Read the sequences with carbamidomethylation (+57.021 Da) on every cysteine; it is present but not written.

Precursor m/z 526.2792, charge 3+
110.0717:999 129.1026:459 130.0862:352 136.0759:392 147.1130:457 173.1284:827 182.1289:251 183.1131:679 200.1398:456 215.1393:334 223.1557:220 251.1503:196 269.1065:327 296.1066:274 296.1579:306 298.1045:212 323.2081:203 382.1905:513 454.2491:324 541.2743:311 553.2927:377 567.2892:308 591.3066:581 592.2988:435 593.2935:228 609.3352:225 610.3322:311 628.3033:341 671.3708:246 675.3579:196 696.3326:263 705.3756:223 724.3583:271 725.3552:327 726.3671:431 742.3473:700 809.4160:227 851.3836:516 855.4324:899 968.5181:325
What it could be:
1. QVIMHILNSHQEK (possible)
2. QVIMHLLNSHQEK (possible)
Observed mass: 1575.816 Da
Fragment matches for the leading candidate: 147.1130 -> y1, 541.2743 -> y4, 628.3033 -> y5, 742.3473 -> y6, 855.4324 -> y7, 968.5181 -> y8, 553.2927 -> y9(2+), 675.3579 -> y11(2+), 129.1026 -> y1-H2O, 130.0862 -> y1-NH3, 323.2081 -> b3-H2O, 454.2491 -> b4-H2O, 591.3066 -> b5-H2O, 296.1579 -> b5-H2O(2+), 705.3756 -> b6-NH3, 200.1398 -> a2, 223.1557 -> internal HI-CO, 251.1503 -> internal HI, 269.1065 -> internal MH, 382.1905 -> internal IMH, 110.0717 -> H immonium

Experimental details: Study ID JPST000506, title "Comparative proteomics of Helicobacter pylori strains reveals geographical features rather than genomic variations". The sample: organism: Helicobacter pylori. Protein cleavage by trypsin.